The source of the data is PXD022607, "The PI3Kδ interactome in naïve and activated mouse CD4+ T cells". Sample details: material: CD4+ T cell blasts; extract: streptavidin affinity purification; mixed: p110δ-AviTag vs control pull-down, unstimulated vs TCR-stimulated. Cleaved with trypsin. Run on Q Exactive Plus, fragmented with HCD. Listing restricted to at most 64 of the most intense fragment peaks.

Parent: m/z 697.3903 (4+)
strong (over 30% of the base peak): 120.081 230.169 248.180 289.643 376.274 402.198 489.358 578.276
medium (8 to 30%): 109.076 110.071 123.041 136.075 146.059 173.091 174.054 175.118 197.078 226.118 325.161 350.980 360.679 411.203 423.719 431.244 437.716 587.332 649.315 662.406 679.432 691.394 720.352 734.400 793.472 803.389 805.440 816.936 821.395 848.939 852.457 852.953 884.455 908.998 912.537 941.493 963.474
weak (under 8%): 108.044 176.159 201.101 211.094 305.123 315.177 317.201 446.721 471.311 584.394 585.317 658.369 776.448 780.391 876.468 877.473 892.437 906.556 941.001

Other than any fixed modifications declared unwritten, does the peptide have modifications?
Yes, as follows: a TMT 6/10/11-plex tag on the N-terminus, oxidation on M3, a TMT 6/10/11-plex tag on K11, oxidation to kynurenine on W17 and a TMT 6/10/11-plex tag on K19.

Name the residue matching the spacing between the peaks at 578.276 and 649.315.
The gap amounts to 71.039; the matching residue is alanine (A) at residue mass 71.037.

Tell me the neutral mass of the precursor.
2785.532 Da, calculated as (m/z − 1.00728) × 4.

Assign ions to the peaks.
376.274 -> y1, 489.358 -> y2, 679.432 -> y3, 793.472 -> y4, 906.556 -> y5, 912.537 -> y11++, 317.201 -> b1, 431.244 -> b2, 578.276 -> b3, 649.315 -> b4, 720.352 -> b5, 821.395 -> b6, 892.437 -> b7, 963.474 -> b8, 848.939 -> b12++, 884.455 -> b13++, 941.001 -> b14++, 662.406 -> y3-NH3, 776.448 -> y4-NH3, 585.317 -> b4-CH4SO, 803.389 -> b6-H2O, 173.091 -> int AT, 305.123 -> int NW[+3.9949], 587.332 -> int NK[+229.1629]D, 658.369 -> int NK[+229.1629]DA, 734.400 -> int FNK[+229.1629]D, 120.081 -> F immonium, 230.169 -> intact tag

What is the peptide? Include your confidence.
[+229.1629]-SNM[+15.9949]AATAAFNK[+229.1629]DALLNW[+3.9949]LK[+229.1629]
Posterior probability: 0.90

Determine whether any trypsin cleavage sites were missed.
The enzyme failed to cut after K11, giving a count of 1.